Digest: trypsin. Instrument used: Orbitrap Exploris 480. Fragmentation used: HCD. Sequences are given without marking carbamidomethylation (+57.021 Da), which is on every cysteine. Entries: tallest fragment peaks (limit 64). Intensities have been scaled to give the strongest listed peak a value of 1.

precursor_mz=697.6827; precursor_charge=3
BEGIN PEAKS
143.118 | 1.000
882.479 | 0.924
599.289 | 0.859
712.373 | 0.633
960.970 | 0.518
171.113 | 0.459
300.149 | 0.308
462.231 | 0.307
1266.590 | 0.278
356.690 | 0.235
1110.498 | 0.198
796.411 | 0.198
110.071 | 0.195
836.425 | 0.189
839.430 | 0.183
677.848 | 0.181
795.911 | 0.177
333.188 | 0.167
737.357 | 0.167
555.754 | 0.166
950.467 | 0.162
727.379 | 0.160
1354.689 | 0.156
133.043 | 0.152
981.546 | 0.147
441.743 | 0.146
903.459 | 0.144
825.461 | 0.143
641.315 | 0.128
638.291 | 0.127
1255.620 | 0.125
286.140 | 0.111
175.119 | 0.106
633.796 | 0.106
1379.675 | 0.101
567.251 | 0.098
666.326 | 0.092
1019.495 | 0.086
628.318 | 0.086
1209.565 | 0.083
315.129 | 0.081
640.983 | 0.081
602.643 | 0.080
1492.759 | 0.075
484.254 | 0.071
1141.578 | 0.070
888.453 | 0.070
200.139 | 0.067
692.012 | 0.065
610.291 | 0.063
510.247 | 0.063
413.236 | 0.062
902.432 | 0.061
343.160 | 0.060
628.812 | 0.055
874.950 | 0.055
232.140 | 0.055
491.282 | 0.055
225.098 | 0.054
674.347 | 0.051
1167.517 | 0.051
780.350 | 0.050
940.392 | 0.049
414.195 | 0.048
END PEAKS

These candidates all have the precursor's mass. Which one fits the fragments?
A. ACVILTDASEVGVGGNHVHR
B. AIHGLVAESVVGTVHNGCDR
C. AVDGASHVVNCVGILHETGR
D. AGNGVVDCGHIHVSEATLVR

Pick C, AVDGASHVVNCVGILHETGR. Per candidate, the matched b and y ions number 1 for A, 1 for B, 40 for C and 1 for D.

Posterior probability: 0.99
Labelled peaks: imm H at 110.071 | imm C(cam) at 133.043 | a2 at 143.118 | b2 at 171.113 | y1 at 175.119 | SH internal at 225.098 | y2 at 232.140 | b3 at 286.140 | y5++ at 300.149 | y3 at 333.188 | b4 at 343.160 | y6++ at 356.690 | y7++ at 413.236 | b5 at 414.195 | y8++ at 441.743 | y4 at 462.231 | y9++ at 491.282 | b11++ at 555.754 | y5 at 599.289 | y17+++ at 602.643 | a7 at 610.291 | y11++ at 628.318 | b13++ at 633.796 | b7 at 638.291 | y18+++ at 640.983 | y18+++ isotope at 641.315 | y12++ at 677.848 | parent-NH3+++ at 692.012 | y6 at 712.373 | y13++ at 727.379 | b8 at 737.357 | y14++ at 795.911 | y14++ isotope at 796.411 | y7 at 825.461 | b9 at 836.425 | y15++ at 839.430 | y16++ at 874.950 | y8 at 882.479 | y17++ at 903.459 | b10 at 950.467 | y18++ at 960.970 | y9 at 981.546 | b11 at 1110.498 | y10 at 1141.578 | b12 at 1209.565 | y11 at 1255.620 | b13 at 1266.590 | y12 at 1354.689 | b14 at 1379.675 | b15 at 1492.759